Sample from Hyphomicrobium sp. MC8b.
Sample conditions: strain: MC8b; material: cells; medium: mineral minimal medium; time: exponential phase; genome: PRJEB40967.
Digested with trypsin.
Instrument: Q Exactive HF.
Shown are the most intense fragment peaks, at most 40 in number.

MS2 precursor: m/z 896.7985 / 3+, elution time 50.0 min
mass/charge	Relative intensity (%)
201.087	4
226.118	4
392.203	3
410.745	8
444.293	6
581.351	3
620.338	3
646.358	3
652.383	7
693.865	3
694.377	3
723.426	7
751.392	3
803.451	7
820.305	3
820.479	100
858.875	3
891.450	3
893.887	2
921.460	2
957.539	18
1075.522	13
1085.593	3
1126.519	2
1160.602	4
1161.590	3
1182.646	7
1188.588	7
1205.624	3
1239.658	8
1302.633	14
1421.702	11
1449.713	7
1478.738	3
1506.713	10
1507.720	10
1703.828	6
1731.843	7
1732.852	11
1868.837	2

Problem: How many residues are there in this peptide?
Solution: It has 24 residues.

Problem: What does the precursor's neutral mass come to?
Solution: Neutral mass = 3 × (m/z − 1.00728) = 2687.374 Da.

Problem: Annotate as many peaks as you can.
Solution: b2 = 201.087; PQ internal = 226.118; y8(2+) = 410.745; y4 = 444.293; y5 = 581.351; y12(2+) = 620.338; y6 = 652.383; y13(2+) = 693.865; y7 = 723.426; y8-NH3 = 803.451; y8 = 820.479; y9 = 957.539; b9 = 1075.522; y10 = 1085.593; a10 = 1160.602; y11 = 1182.646; b10 = 1188.588; y12 = 1239.658; b11 = 1302.633; b12 = 1449.713; a13 = 1478.738; b13 = 1506.713; b13 isotope = 1507.720; b15 = 1731.843; b15 isotope = 1732.852

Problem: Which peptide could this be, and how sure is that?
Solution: AETEIRNFNINFGPQHPAAHGVLR
Probability: 99%

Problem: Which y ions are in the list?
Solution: y4, y5, y6, y7, y8, y9, y10, y11, y12 and y13.